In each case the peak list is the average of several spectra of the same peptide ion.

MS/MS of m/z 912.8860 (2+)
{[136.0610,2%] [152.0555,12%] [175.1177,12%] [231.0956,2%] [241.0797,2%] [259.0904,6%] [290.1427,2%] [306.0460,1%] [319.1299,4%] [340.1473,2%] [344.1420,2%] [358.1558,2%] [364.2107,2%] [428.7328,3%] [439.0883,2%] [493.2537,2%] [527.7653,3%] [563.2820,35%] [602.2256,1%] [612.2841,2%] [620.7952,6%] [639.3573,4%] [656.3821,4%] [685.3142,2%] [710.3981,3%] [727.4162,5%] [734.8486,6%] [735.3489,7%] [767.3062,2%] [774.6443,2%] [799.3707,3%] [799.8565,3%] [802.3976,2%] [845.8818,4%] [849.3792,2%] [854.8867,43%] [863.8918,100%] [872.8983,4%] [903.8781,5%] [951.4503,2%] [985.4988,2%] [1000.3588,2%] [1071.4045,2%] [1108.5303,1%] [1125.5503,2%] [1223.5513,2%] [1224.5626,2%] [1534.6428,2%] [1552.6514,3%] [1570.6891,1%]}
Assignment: EEVEDAS(+79.97)EEAPLRDR, probability 0.99
Modifications: phosphorylation on S7 | Formula: C70H114N21O34P | Calculated monoisotopic mass: 1823.7575 Da | Intensity explained: 68% | Backbone bonds with an ion: 9 of 14 | Residues the ladder does not order: E4-D5, A6-S7, P11-R13
Fragment ions: 175.1177 y1; 231.0956 a2; 241.0797 b2-H2O; 259.0904 b2; 290.1427 y2; 340.1473 b3-H2O; 344.1420 internal VED; 358.1558 b3; 428.7328 y7^2+; 493.2537 y8^2+; 527.7653 y9-H3PO4^2+; 563.2820 y10-H3PO4^2+; 602.2256 b5; 620.7952 y11-H3PO4^2+; 639.3573 y5-NH3; 656.3821 y5; 685.3142 y12-H3PO4^2+; 727.4162 y6; 734.8486 y13-H3PO4^2+; 735.3489 y13-H3PO4^2+ isotope; 799.3707 y14-H3PO4^2+; 863.8918 precursor-H3PO4^2+; 903.8781 precursor-H2O^2+; 985.4988 y8; 1000.3588 b9-H3PO4; 1071.4045 b10-H3PO4; 1125.5503 y10-H3PO4

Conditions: Source organism: Mus musculus. The data were collected using HCD fragmentation.